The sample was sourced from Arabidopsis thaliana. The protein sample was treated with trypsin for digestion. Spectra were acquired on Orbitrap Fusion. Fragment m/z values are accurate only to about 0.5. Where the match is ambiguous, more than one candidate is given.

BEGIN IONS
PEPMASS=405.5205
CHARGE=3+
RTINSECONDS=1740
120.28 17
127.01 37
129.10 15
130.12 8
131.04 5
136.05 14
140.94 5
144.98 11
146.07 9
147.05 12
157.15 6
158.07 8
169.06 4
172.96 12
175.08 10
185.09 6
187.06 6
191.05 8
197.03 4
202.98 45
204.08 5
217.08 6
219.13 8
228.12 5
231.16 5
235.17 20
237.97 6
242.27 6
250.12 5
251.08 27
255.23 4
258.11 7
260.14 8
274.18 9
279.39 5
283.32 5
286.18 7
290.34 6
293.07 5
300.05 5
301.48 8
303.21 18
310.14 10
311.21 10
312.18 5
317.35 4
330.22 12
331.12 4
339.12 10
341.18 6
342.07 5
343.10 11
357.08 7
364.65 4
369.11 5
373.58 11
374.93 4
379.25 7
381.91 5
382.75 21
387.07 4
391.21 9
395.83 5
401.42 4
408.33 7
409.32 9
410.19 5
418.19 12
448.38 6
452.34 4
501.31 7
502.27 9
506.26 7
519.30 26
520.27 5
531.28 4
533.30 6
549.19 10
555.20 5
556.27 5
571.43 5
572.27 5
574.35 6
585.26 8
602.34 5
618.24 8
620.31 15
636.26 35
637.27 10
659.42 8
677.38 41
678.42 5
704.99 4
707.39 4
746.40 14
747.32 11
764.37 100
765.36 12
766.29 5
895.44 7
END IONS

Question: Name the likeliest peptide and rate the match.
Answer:
#1 GDFMSGTTDRK: almost certain

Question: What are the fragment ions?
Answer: 147.05 [y1], 303.21 [y2], 418.19 [y3], 519.30 [y4], 260.14 [y4++], 620.31 [y5], 677.38 [y6], 339.12 [y6++], 764.37 [y7], 382.75 [y7++], 895.44 [y8], 172.96 [b2], 129.10 [y1-H2O], 286.18 [y2-NH3], 501.31 [y4-H2O], 502.27 [y4-NH3], 746.40 [y7-H2O], 144.98 [a2], 520.27 [y4 M+1], 678.42 [y6 M+1], 765.36 [y7 M+1]

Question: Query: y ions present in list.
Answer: y1, y2, y3, y4, y5, y6, y7 and y8.

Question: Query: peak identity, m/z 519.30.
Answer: The signal at m/z 519.30 is annotated y4: the last 4 residues (TDRK), charge 1+.

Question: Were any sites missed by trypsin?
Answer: Number missed: 1, directly after R10.